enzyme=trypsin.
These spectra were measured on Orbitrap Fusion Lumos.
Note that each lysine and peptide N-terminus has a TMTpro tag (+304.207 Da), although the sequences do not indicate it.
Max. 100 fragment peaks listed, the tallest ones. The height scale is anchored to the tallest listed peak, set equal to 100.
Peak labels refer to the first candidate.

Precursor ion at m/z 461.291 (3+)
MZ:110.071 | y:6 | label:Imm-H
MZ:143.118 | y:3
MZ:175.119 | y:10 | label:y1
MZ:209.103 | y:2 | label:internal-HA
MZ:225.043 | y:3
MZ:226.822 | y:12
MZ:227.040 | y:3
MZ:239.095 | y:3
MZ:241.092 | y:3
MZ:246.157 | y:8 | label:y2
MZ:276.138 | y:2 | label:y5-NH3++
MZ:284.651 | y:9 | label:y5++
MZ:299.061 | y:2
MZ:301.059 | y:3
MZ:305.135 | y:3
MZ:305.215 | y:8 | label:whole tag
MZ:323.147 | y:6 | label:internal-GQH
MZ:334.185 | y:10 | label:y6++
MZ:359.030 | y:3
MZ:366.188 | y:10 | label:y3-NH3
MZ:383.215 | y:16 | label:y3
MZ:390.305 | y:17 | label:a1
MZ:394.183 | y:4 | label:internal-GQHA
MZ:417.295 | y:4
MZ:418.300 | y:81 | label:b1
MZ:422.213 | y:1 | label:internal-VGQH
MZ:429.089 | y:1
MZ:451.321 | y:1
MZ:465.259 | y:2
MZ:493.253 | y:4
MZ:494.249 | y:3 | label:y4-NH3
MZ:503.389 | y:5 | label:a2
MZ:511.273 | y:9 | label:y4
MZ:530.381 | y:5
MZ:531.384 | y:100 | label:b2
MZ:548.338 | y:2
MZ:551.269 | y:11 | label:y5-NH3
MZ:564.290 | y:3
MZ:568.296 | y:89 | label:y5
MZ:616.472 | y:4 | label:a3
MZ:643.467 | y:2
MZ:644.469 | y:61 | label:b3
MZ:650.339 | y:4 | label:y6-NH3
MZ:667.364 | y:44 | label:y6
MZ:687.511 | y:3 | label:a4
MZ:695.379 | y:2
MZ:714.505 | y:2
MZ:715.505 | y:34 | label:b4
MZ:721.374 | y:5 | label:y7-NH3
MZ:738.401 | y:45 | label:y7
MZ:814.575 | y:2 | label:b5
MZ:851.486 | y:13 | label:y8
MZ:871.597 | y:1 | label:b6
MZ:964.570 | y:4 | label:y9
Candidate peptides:
1. IILAVGQHAR (confidence 99%)
Modified residues: only the fixed ones
Elemental formula: C56[13C]7H109N17[15N]2O15
Intensity explained: 90%
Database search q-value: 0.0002
Order taken from the database: none